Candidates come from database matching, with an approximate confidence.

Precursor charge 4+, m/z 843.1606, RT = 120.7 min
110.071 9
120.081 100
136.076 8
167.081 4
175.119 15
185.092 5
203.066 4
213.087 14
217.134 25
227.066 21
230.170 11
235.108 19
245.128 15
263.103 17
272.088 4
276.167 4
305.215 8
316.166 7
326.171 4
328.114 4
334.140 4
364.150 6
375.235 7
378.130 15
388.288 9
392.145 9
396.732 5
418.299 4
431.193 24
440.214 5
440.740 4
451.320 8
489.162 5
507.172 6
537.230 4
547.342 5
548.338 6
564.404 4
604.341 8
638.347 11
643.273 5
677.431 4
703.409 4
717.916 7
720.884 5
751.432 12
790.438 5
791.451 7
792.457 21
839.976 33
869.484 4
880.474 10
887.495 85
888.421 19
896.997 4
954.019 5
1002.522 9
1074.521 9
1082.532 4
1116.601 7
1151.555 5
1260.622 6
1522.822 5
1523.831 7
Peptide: [+42.0106]-SDFDSNPFADPDLNNPFK[+304.2071]DPSVTQVTR
Confidence: near certain, 99%
Mods: acetylation on the N-terminus and a TMTpro tag on K18 | Mass error: +0.3 ppm | Share of listed intensity explained: 77% | Backbone bonds with an ion: 16 of 26 | Protein match: Secretory carrier-associated membrane protein 1 (SCAMP1, O15126) | Position in protein: 2-28 | Taxon: Homo sapiens | Observed mass: 3368.613 Da
Annotation:
ion	m/z
Imm-F	120.08
int. PS-H2O	167.08
y1	175.12
int. PS	185.09
int. DS	203.07
int. DP	213.09
int. PF-CO	217.13
b2-H2O	227.07
int. DF-CO	235.11
int. PF	245.13
int. DF	263.10
y2	276.17
tag ion	305.22
int. PFA	316.17
int. PDL	326.17
int. DPD	328.11
int. FAD	334.14
a3	364.15
y3	375.24
int. DFD	378.13
b3	392.15
int. PFAD	431.19
int. PDLN	440.21
b4-H2O	489.16
b4	507.17
int. K[+304.2071]D	548.34
y5	604.34
int. PFADPD	643.27
int. PFK[+304.2071]	677.43
y6	703.41
y10(2+)	717.92
y7	790.44
y11(2+)	791.45
int. PFK[+304.2071]D	792.46
y12(2+)	839.98
y8-H2O	869.48
y8	887.50
y13(2+)	897.00
y14(2+)	954.02
y9	1002.52
y17(2+)	1116.60
Apparently also in the isolation window: [+304.2071]-GEFLESDSVSVSVPWDDSLR, charge 3, m/z 843.42; its peaks: b3 638.35, b4 751.43, b5 880.47, y7 888.42, y9 1074.52, b7 1082.53, y11 1260.62

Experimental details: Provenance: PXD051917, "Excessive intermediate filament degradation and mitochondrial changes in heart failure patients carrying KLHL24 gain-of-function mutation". Sample origin: Homo sapiens. The digestion used trypsin. For these measurements the instrument was Orbitrap Exploris 480 and fragmentation was done by HCD.